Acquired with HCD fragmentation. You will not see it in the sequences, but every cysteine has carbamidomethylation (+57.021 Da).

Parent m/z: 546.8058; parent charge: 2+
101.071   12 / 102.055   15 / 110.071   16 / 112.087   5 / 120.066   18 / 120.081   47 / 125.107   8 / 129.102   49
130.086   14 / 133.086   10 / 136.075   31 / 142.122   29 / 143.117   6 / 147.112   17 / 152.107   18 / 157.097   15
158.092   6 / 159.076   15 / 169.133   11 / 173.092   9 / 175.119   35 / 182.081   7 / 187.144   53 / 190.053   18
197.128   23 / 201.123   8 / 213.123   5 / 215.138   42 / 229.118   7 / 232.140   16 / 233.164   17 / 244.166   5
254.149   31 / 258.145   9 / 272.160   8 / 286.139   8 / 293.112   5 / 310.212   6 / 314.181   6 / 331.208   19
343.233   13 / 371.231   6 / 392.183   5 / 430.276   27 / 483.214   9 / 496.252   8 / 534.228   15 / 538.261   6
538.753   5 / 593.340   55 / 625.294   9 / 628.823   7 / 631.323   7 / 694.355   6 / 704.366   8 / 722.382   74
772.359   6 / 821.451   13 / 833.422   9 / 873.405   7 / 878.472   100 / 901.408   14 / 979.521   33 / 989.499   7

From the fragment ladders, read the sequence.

The precursor is at m/z 546.8058, its charge is 2+, and its neutral mass is 1091.597 Da.

From a start of water plus a proton (19.018), the y ions read from the C-terminal end:
y1 175.119: +156.101 = R
y2 232.140: +57.021 = G
y3 331.208: +99.068 = V
y4 430.276: +99.068 = V
y5 593.340: +163.064 = Y
y6 722.382: +129.042 = E
y7 821.451: +99.069 = V
y8 878.472: +57.021 = G
y9 979.521: +101.049 = T
Intact peptide (MH+) less the final y ion: 113.08 = L/I

b ladder, starting at 1.007 for a proton, read from the N-terminus:
b2 215.138: +214.131 = a gap that may be L/I + T (this step gives no order)
b3 272.160: +57.022 = G
b4 371.231: +99.071 = V

The matched peptide is LTGVEYVVGR, calculated mass 1091.598 Da. Caveat: nothing in these steps tells L from I.

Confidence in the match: 99%
Annotation: 175.119 y_1+, 232.140 y_2+, 331.208 y_3+, 430.276 y_4+, 593.340 y_5+, 722.382 y_6+, 821.451 y_7+, 878.472 y_8+, 979.521 y_9+, 215.138 b_2+, 272.160 b_3+, 371.231 b_4+, 158.092 y_1-NH3+, 314.181 y_3-NH3+, 704.366 y_6-H2O+, 197.128 b_2-H2O+, 254.149 b_3-H2O+, 187.144 a_2+, 244.166 a_3+, 343.233 a_4+, 129.102 int GV-CO, 157.097 int GV, 159.076 int TG, 201.123 int VE-CO, 229.118 int VE, 258.145 int TGV, 286.139 int GVE, 293.112 int EY, 392.183 int VEY, 102.055 immonium E, 112.087 immonium R-NH3, 136.075 immonium Y